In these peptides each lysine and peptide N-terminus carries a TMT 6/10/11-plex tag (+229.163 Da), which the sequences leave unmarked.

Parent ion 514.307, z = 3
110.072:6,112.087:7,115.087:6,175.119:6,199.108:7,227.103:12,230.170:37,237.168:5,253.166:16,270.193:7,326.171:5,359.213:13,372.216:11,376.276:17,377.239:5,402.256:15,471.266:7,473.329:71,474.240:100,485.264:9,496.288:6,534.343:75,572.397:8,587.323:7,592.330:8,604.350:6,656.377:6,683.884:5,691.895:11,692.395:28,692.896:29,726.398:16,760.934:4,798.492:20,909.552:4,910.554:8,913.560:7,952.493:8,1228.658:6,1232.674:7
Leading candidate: EDIRPEVPK (very high)
Modifications: only the fixed ones; Formula: C63[13C]8H119N15[15N]2O20; Calculated mass: 1539.9026 Da; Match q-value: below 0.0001
Ion assignments:
ion	m/z
y1	376.28
y2	473.33
y2++	237.17
y3	572.40
y5	798.49
y7++	534.34
b1	359.21
b2	474.24
b3	587.32
b4++	372.22
b6++	485.26
b4-NH3	726.40
b6-NH3	952.49
int. PE-CO	199.11
int. PE	227.10
int. IR	270.19
int. PEV	326.17
int. IRPE	496.29
imm R-NH3	112.09
cleaved tag	230.17

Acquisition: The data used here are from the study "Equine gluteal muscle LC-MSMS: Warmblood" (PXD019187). Sample source (organism): Equus caballus. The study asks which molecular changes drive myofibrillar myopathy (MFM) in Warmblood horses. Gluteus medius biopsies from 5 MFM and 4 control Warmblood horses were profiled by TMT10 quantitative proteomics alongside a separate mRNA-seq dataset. Digested with trypsin. The peptides were measured on Q Exactive HF.